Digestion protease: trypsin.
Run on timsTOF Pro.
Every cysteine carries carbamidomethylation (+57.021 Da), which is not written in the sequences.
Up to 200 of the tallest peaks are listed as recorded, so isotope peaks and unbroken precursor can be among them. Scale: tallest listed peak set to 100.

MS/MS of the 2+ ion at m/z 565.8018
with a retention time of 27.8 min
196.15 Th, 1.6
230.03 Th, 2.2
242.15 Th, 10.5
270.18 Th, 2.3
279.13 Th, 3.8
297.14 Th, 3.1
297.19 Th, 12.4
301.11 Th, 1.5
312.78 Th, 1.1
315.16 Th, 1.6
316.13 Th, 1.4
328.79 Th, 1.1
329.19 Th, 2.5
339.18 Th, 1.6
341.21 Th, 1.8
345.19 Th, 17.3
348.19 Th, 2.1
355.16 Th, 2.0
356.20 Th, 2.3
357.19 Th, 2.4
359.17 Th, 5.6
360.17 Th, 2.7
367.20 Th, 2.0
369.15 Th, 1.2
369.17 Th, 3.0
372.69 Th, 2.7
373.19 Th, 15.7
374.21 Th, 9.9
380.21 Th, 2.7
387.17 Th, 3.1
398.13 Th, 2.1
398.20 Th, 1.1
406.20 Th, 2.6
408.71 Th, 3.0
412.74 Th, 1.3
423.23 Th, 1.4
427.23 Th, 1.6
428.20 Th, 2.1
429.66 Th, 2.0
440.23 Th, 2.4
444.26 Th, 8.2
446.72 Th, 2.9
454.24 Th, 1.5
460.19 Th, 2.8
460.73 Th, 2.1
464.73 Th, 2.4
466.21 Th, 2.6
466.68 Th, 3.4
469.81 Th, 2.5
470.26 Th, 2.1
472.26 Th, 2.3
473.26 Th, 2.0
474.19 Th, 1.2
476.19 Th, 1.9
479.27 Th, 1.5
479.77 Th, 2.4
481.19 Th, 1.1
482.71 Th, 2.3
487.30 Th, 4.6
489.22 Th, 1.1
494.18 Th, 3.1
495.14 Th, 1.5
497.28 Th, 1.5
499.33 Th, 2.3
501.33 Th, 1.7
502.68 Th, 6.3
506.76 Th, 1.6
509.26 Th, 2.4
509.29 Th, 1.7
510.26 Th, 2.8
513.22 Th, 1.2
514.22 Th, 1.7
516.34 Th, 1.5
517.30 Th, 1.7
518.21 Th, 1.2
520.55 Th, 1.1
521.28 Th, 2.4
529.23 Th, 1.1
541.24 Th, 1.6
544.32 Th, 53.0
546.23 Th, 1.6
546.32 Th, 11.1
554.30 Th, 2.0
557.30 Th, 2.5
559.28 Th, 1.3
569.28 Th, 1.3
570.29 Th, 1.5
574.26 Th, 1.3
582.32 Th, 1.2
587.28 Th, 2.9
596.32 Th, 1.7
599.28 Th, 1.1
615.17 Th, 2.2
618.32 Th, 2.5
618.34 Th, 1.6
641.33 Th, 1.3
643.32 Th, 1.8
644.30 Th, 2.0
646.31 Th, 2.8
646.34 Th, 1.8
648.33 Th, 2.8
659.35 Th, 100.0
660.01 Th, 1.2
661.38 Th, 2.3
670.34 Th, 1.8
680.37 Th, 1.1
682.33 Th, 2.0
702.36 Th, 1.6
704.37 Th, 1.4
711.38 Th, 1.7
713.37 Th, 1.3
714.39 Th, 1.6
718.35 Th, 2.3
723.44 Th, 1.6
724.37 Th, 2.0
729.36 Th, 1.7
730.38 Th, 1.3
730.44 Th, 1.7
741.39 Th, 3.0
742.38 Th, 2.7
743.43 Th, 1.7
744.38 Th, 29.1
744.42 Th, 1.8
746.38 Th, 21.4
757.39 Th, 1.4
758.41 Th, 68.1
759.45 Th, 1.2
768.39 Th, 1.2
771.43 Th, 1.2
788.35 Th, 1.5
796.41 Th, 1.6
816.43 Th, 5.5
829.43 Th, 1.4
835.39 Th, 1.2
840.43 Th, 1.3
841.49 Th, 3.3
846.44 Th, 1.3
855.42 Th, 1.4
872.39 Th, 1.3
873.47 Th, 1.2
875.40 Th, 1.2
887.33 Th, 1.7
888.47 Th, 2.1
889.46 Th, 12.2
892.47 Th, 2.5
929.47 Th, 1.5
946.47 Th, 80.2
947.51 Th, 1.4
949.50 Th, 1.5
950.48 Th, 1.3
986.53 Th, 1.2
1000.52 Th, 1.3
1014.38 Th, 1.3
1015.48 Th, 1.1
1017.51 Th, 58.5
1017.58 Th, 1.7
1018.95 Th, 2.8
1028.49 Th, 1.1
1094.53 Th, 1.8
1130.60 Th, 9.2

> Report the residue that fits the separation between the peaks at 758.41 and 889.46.
The peaks are 131.05 apart, matching methionine (M) with residue mass 131.04.

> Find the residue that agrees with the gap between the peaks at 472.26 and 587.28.
Peak-to-peak difference 115.02; matches aspartate (D), residue mass 115.03.

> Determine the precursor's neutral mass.
1129.589 Da, i.e. (m/z − 1.00728) × 2.

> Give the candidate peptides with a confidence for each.
IAGMVDGLAQR
How sure: 99%

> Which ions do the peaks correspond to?
374.21 (y3), 487.30 (y4), 544.32 (y5), 659.35 (y6), 758.41 (y7), 889.46 (y8), 946.47 (y9), 1017.51 (y10), 509.26 (y10(2+)), 242.15 (b3), 373.19 (b4), 472.26 (b5), 587.28 (b6), 644.30 (b7), 757.39 (b8), 357.19 (y3-NH3), 470.26 (y4-NH3), 641.33 (y6-H2O), 741.39 (y7-NH3), 464.73 (y9-H2O(2+)), 454.24 (b5-H2O), 569.28 (b6-H2O), 345.19 (a4), 557.30 (prec-NH3(2+)), 359.17 (internal AGMV), 360.17 (internal AGMV 13C)

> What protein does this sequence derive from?
Cytochrome c-type biogenesis protein ccmI (CCNA_02850, A0A0H3CBP2), residues 297 to 307.

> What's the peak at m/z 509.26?
m/z 509.26: y10(2+), the last 10 residues (AGMVDGLAQR), charge 2+.

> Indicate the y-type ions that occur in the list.
y3, y4, y5, y6, y7, y8, y9 and y10.

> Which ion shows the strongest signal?
For m/z 659.35, the assignment is y6: the last 6 residues (DGLAQR), charge 1+.